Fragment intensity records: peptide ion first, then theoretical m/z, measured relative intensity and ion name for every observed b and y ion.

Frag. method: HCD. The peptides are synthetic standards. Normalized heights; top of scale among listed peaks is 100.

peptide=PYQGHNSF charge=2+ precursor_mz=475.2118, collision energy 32
166.086 76 y1
253.118 47 y2
261.123 67 b2
292.135 51 b5++
349.156 100 b6++
389.182 24 b3
392.672 46 b7++
504.220 50 y4
561.242 39 y5
583.262 38 b5
689.300 44 y6
852.363 91 y7

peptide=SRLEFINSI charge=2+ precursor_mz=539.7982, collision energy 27
132.102 22 y1
219.134 52 y2
244.140 4 b2
317.171 1 b5++
333.177 10 y3
357.224 3 b3
373.713 5 b6++
430.735 5 b7++
446.261 1 y4
474.251 20 b8++
486.267 26 b4
593.329 1 y5
633.336 70 b5
746.420 100 b6
860.462 83 b7
947.495 31 b8

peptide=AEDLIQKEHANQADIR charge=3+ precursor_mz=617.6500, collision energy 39
175.119 16 y1
201.087 28 b2
288.203 100 y2
316.114 45 b3
403.230 3 y3
429.198 5 b4
462.736 5 y8++
474.267 4 y4
591.305 6 y10++
602.326 5 y5
655.334 2 y11++
711.876 3 y12++
716.369 13 y6
768.418 2 y13++
787.406 18 y7
825.932 2 y14++
924.465 15 y8
1053.507 11 y9
1135.574 2 b10
1181.602 5 y10
1309.661 2 y11

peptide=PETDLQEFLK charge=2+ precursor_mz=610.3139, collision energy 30
147.113 33 y1
227.103 82 b2
260.197 18 y2
328.150 15 b3
407.265 17 y3
443.177 20 b4
536.308 14 y4
556.261 7 b5
664.366 14 y5
684.320 6 b6
777.451 21 y6
813.362 10 b7
892.477 21 y7
960.431 6 b8
993.525 100 y8
1073.515 3 b9
1122.568 41 y9

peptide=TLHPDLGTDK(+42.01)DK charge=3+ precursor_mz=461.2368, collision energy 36
147.113 21 y1
215.139 5 b2
262.140 47 y2
274.140 1 y4++
282.642 16 b5++
324.664 3 y5++
352.198 100 b3
432.245 75 y3
547.272 77 y4
564.278 66 b5
648.320 31 y5
677.362 6 b6
705.341 33 y6
734.383 8 b7
818.425 4 y7
933.452 3 y8
1030.505 5 y9

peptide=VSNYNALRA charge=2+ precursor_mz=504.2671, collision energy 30
187.108 35 b2
246.156 14 y2
301.151 15 b3
354.195 5 y6++
359.240 19 y3
411.217 3 y7++
430.277 33 y4
454.733 5 y8++
464.214 3 b4
544.320 76 y5
707.383 66 y6
821.426 90 y7
908.458 100 y8

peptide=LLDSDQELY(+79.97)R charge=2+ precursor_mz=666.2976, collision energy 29
175.119 29 y1
227.175 29 b2
342.202 10 b3
418.149 13 y2
495.700 3 y7++
531.233 12 y3
609.756 21 y9++
660.275 12 y4
788.334 10 y5
903.361 17 y6
990.393 35 y7
1105.420 100 y8
1218.504 12 y9

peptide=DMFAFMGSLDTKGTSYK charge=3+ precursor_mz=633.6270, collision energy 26
147.113 3 y1
247.075 40 b2
310.176 2 y2
392.714 3 y7++
394.143 22 b3
397.208 2 y3
465.180 11 b4
498.256 1 y4
506.769 1 y9++
550.285 4 y10++
555.277 5 y5
578.796 33 y11++
612.249 3 b5
644.316 49 y12++
683.372 2 y6
717.850 84 y13++
753.369 87 y14++
784.420 5 y7
826.903 100 y15++
899.447 7 y8
1012.531 4 y9
1099.563 3 y10
1156.584 13 y11
1287.625 4 y12

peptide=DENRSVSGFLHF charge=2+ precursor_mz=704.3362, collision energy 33
166.086 13 y1
245.077 9 b2
303.145 100 y2
416.229 8 y3
423.191 2 b8++
496.725 3 b9++
515.221 4 b4
563.298 1 y4
582.301 6 y10++
602.253 3 b5
620.319 2 y5
621.797 20 b11++
646.823 6 y11++
701.321 4 b6
707.351 4 y6
788.353 3 b7
806.420 2 y7
845.375 12 b8
893.452 2 y8
992.443 35 b9
1105.527 63 b10

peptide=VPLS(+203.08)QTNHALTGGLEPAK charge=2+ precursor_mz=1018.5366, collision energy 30
147.113 5 y1
197.128 5 b2
315.203 100 y3
671.372 8 y7
772.420 8 y8
885.504 9 y9
956.541 10 y10
1093.600 19 y11
1207.643 7 y12
1308.691 16 y13